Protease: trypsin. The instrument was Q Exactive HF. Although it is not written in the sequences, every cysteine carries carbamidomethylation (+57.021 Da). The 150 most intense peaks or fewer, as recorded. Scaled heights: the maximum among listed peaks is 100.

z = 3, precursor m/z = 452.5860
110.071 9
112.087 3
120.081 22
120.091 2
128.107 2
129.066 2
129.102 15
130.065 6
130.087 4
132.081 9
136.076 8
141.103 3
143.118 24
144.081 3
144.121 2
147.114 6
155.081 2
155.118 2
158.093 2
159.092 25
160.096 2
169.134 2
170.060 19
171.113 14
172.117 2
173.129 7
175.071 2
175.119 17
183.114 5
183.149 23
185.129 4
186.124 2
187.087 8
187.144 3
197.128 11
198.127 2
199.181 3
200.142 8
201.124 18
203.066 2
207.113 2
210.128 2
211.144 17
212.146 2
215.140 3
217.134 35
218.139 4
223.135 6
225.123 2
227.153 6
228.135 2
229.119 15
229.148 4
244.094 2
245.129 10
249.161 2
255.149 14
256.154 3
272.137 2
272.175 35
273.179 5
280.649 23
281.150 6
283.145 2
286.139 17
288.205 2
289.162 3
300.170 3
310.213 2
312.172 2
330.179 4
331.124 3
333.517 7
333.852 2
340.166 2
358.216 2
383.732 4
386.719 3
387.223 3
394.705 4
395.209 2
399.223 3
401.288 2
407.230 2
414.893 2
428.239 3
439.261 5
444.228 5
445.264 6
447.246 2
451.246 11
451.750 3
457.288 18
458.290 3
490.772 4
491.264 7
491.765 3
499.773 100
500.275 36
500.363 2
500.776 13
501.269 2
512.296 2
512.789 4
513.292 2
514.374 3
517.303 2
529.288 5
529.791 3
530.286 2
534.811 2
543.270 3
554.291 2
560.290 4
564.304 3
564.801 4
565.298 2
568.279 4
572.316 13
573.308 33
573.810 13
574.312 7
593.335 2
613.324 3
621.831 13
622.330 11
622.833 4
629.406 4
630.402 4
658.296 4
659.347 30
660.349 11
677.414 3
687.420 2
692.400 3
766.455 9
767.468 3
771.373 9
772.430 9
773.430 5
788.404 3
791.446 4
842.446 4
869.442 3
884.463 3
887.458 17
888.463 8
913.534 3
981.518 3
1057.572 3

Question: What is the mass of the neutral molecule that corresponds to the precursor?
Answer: 1354.736 Da, found by subtracting 1.00728 from the m/z and multiplying the difference by 3.

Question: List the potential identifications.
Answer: LPFPIIDDRNR (firm, 99%)

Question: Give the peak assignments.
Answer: y(1) +R 175.119, y(2) +N 289.162, y(3) +R 445.264, y(3)²⁺ 223.135, y(4) +D 560.290, y(4)²⁺ 280.649, y(6) +ID 788.404, y(6)²⁺ 394.705, y(8)²⁺ +PI 499.773, y(8)³⁺ 333.517, y(9)²⁺ +F 573.308, y(10)²⁺ +P 621.831, y(10)³⁺ 414.893, b(2) +LP 211.144, b(3) +F 358.216, y(1)-NH3 158.093, y(2)-NH3 272.137, y(3)-NH3 428.239, y(4)-NH3 543.270, y(5)-NH3 658.296, y(6)-NH3 771.373, y(7)-NH3 884.463, y(8)-NH3 981.518, y(8)-H2O²⁺ 490.772, y(8)-NH3²⁺ 491.264, y(9)-H2O²⁺ 564.304, y(10)-NH3²⁺ 613.324, a(2) 183.149, R-NH3 immonium 112.087, F immonium 120.081, b(2) isotope 212.146, y(4)²⁺ isotope 281.150, y(8)³⁺ isotope 333.852, y(6)²⁺ isotope 395.209, y(8)-NH3²⁺ isotope 491.765, y(8)²⁺ isotope 500.275, y(8)²⁺ 2nd isotope 500.776, y(9)-H2O²⁺ isotope 564.801, y(9)-H2O²⁺ 2nd isotope 565.298, y(9)²⁺ isotope 573.810, y(9)²⁺ 2nd isotope 574.312, y(10)²⁺ isotope 622.330, y(10)²⁺ 2nd isotope 622.833